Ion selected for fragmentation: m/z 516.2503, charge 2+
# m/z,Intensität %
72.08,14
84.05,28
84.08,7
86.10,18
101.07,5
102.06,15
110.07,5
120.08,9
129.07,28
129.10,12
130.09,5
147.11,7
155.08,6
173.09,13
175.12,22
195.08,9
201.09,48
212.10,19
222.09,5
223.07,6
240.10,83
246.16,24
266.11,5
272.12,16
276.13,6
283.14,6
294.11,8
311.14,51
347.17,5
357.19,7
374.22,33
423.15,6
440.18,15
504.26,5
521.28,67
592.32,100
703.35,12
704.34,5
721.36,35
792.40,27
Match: (pyro)-QQAEAFQAR, 0.99
Modified residues: cyclisation to pyroglutamate on the N-terminus; Chemical formula: C44H66N14O15; Monoisotopic mass: 1030.4832 Da; Precursor neutral mass: 1030.486 Da; Residues whose order the peaks leave open: Q1-Q2
Assigned peaks:
84.05,a1
101.07,imm(Q)
102.06,imm(E)
120.08,imm(F)
173.09,internal AE-CO
175.12,y1
201.09,internal AE
212.10,a2
222.09,b2-H2O
223.07,b2-NH3
240.10,b2
246.16,y2
272.12,internal AEA
276.13,internal FQ
283.14,a3
294.11,b3-NH3
311.14,b3
347.17,internal AFQ
357.19,y3-NH3
374.22,y3
423.15,b4-NH3
440.18,b4
504.26,y4-NH3
521.28,y4
592.32,y5
703.35,y6-H2O
704.34,y6-NH3
721.36,y6
792.40,y7

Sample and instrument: Organism(s): Ursus arctos arctos. Sample conditions: material: blood plasma (EDTA); extract: 50K MWCO filter permeate. The proteins underwent trypsin digestion. Fragment spectra were generated by HCD and measured on Q Exactive HF.